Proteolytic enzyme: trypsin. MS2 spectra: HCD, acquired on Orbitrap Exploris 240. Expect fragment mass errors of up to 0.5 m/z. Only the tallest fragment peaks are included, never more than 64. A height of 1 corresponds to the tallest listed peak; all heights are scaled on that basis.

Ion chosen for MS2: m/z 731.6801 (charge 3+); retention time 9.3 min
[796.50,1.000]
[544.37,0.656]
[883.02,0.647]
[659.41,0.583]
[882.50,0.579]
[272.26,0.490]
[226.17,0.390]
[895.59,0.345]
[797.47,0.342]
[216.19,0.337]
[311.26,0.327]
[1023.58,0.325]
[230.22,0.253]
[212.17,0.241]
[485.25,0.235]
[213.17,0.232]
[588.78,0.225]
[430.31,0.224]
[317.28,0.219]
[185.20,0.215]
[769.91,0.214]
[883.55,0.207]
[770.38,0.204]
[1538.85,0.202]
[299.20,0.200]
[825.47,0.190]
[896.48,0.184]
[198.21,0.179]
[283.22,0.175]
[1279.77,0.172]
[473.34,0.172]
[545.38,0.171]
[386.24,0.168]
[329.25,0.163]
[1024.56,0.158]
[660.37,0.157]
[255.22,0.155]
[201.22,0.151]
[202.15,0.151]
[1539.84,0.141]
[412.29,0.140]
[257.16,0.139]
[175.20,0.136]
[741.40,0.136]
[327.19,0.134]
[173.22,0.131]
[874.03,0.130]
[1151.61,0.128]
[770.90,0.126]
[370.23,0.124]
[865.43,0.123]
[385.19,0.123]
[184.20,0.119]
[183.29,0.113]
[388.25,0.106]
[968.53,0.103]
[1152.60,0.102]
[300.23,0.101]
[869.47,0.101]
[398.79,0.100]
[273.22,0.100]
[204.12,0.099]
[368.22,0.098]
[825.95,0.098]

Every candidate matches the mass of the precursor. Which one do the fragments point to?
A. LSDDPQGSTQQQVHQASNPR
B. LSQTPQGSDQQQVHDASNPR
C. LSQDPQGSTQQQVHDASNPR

Candidate B.

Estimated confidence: 0.99
Assigned peaks: a2+ at 173.22, y1+ at 175.20, b2-H2O+ at 183.29, b2+ at 201.22, y2-NH3+ at 255.22, y2+ at 272.26, b3-H2O+ at 311.26, b3+ at 329.25, y3-H2O+ at 368.22, y3+ at 386.24, y7++ at 398.79, b4-H2O+ at 412.29, b4+ at 430.31, y4+ at 473.34, y5+ at 544.37, y5+ isotope at 545.38, y16+++ at 588.78, y6+ at 659.41, y6+ isotope at 660.37, y13++ at 741.40, y14++ at 769.91, y7+ at 796.50, y7+ isotope at 797.47, y16++ at 882.50, y8+ at 895.59, y9+ at 1023.58, y10+ at 1151.61, y10+ isotope at 1152.60, y11+ at 1279.77, y14+ at 1538.85, y14+ isotope at 1539.84